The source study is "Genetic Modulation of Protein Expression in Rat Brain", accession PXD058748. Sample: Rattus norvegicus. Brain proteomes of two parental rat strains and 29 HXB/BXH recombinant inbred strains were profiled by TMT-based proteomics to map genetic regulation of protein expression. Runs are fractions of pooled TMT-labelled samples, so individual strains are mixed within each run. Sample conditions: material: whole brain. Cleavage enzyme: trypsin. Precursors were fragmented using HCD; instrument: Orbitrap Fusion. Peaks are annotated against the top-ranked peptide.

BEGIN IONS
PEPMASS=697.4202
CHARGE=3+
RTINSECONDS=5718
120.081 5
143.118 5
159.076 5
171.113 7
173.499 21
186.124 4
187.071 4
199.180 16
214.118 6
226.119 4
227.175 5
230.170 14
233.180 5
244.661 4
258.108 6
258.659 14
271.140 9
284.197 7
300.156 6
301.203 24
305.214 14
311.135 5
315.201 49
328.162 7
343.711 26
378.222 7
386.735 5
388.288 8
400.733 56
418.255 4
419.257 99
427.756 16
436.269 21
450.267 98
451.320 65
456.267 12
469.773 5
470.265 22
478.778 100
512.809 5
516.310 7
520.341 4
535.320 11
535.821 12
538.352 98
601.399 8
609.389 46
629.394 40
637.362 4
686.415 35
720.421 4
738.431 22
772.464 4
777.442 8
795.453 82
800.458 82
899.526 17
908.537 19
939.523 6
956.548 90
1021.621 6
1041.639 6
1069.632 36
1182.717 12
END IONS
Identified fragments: y1 +K[+304.2071] 451.320 | y2 +S 538.352 | y3 +A 609.389 | y4 +E 738.431 | y5 +G 795.453 | y6 +I 908.537 | y7 +L 1021.621 | b1 +[+304.2071]-N 419.257 | b2 +P 516.310 | b3 +L 629.394 | b4 +G 686.415 | b5 +N 800.458 | b6 +V 899.526 | b7 +G 956.548 | b8 +L 1069.632 | b9 +L 1182.717 | y2-H2O 520.341 | y4-H2O 720.421 | y5-H2O 777.442 | b7-NH3 939.523 | a3 601.399 | a5 772.464 | a8 1041.639 | LG-CO internal 143.118 | AS internal 159.076 | LG internal 171.113 | NV-CO internal 186.124 | GE internal 187.071 | LL-CO internal 199.180 | NV internal 214.118 | LL internal 227.175 | GEA internal 258.108 | GNV internal 271.140 | GLL internal 284.197 | IGE internal 300.156 | GNVG internal 328.162 | whole tag 305.214
Call: [+304.2071]-NPLGNVGLLIGEASK[+304.2071] - 0.99
Mods: a TMTpro tag on the N-terminus and a TMTpro tag on K15; Elemental formula: C81[13C]14H162N20[15N]4O27; Monoisotopic mass: 2089.2392 Da; Precursor mass error: -0.2 ppm; Intensity explained: 62%; Bonds covered: 14 of 14; Protein match: Very long-chain specific acyl-CoA dehydrogenase, mitochondrial (Acadvl, P45953); Residues: 493-507; Order taken from the database: none